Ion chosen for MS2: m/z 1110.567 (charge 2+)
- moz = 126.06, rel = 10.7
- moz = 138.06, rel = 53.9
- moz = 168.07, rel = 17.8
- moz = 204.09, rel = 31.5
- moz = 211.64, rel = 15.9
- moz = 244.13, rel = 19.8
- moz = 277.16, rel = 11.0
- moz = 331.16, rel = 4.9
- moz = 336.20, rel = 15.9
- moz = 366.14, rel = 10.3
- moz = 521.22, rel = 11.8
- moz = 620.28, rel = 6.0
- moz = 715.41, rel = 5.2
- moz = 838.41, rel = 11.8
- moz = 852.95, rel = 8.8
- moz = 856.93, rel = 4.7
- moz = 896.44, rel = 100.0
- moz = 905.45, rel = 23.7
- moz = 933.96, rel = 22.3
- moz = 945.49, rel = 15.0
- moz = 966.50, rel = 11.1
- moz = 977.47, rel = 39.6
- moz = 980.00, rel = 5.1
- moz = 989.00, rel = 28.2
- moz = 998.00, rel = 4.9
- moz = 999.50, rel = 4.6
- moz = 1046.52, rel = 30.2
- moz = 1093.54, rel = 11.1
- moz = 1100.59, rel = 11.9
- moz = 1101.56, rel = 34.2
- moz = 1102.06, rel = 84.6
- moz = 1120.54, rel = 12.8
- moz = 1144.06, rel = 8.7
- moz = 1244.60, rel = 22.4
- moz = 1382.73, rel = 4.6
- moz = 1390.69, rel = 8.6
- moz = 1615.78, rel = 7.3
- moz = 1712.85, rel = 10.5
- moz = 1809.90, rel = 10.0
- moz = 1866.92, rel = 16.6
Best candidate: KPQGPPPQGGRPQGPPQGQSPQ
Confidence: very high, 99%
Modified residues: none
Intensity explained: 51%
Species: Homo sapiens
Precursor neutral mass: 2219.119 Da
Order taken from the database: P6-Q8, G9-R11, P12-G14, P15-Q17, G18-Q19, P21-Q22
Peaks accounted for: y2 = 244.13 | y3 = 331.16 | b3-H2O = 336.20 | y8 = 838.41 | b17++ = 852.95 | y17++ = 856.93 | y18++ = 905.45 | y19++ = 933.96 | b19++ = 945.49 | b20-H2O++ = 980.00 | b20++ = 989.00 | y20++ = 998.00 | y21++ = 1046.52 | b11 = 1100.59 | precursor-H2O++ = 1101.56 | precursor-NH3++ = 1102.06 | y11 = 1120.54 | b14 = 1382.73 | y14 = 1390.69 | y17 = 1712.85 | y18 = 1809.90 | y19 = 1866.92

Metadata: Origin (species): Homo sapiens. Sample conditions: material: stimulated saliva; extract: LysC and trypsin digest; method: nano-LC C18 reversed phase, Q Exactive HF, top12 DDA HCD. Acquired with HCD fragmentation.